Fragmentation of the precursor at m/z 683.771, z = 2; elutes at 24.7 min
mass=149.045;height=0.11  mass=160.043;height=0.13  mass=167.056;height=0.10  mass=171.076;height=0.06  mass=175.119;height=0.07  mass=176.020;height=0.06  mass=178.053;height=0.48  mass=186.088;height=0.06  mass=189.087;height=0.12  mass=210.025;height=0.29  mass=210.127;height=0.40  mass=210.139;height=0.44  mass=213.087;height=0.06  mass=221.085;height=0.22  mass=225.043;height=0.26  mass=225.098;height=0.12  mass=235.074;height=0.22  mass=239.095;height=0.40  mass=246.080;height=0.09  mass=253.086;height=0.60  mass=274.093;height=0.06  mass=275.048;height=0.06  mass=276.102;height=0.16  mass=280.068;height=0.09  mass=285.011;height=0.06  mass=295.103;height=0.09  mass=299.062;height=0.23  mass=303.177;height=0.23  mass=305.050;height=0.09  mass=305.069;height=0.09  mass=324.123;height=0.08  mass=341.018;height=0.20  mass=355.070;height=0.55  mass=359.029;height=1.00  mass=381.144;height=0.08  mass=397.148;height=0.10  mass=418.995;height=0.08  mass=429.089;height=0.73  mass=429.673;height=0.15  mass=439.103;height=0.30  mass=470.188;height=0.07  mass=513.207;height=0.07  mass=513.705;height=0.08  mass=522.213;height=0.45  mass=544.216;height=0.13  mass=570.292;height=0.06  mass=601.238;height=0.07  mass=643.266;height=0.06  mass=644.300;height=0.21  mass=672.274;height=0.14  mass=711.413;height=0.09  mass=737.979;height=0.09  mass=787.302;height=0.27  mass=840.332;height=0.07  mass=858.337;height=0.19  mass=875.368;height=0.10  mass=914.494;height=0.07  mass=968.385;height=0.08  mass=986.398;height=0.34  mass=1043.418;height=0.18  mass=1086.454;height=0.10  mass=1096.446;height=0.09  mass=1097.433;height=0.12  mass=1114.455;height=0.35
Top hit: HSGDFGADAQGAM[+15.9949]S (99%)
Formula: C54H79N17O23S
Calculated mass: 1365.5255 Da
Cleavages seen: 10 of 13
Protein: Myoglobin (Mb, P04247)
Protein positions: 120-133
Protein's organism: Mus musculus
Observed mass: 1365.527 Da
Specificity: one end was not made by the enzyme
Matched peaks:
y2-CH4SO	189.09
b2	225.10
y2-H2O	235.07
y2	253.09
internal GAM[+15.9949]	276.10
y3	324.12
y4	381.14
b4	397.15
b9++	429.67
b11-H2O++	513.21
b11-NH3++	513.71
b11++	522.21
b5	544.22
b6	601.24
b7	672.27
b8	787.30
b9-H2O	840.33
b9	858.34
b10-H2O	968.39
b10	986.40
b11	1043.42
a12	1086.45
b12-H2O	1096.45
b12-NH3	1097.43
b12	1114.46

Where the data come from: This sample is of Mus musculus origin. The study tests how amyloid pathology in the 5xFAD Alzheimer's disease mouse model changes the cerebrospinal fluid proteome, using an improved CSF collection method. CSF from 7-month-old 5xFAD mice and wild-type littermates (n = 5 each) was analysed by label-free LC-MS/MS with both data-dependent and data-independent acquisition. Experimental condition: material: cerebrospinal fluid. Cleaved with trypsin. Which instrument and fragmentation? Q Exactive HF and HCD.